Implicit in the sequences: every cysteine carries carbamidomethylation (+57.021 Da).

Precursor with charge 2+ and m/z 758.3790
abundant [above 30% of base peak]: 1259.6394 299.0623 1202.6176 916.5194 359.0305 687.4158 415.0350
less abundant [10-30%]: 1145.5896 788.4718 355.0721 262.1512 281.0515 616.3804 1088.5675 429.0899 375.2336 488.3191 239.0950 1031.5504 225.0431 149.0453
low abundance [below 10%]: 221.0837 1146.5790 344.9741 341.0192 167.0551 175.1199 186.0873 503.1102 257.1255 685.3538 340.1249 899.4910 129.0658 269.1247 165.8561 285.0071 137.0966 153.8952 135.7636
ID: AGQGGGGDQTAQLLSR (confidence 0.99)
Modified residues: none
Formula: C60H102N22O24
Monoisotopic mass: 1514.7437 Da
Error: -0.2 ppm
Explained intensity: 59%
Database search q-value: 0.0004
Protein: Transcription initiation factor TFIID subunit 12 (LOC113499529, A0A7E5W588)
Protein positions: 59-74
Organism: Trichoplusia ni
Order not fixed by the main ion series: A1-G2
Assignments: b2 129.0658; y1 175.1199; internal GQ 186.0873; b3 257.1255; y2 262.1512; y3 375.2336; y4 488.3191; y5 616.3804; y14-H2O^2 685.3538; y6 687.4158; y7 788.4718; y8-NH3 899.4910; y8 916.5194; y9 1031.5504; y10 1088.5675; y11 1145.5896; y12 1202.6176; y13 1259.6394

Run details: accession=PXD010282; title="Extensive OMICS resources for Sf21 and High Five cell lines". Species listed for the study: Spodoptera frugiperda and Trichoplusia ni. Sample details: strain: High Five; material: cells; extract: tryptic peptides, high pH reversed-phase prefractionated; method: MaxQuant Andromeda peak list, HCD FTMS. Protease: trypsin. The software merged each recognised isotope cluster into one peak at charge 1.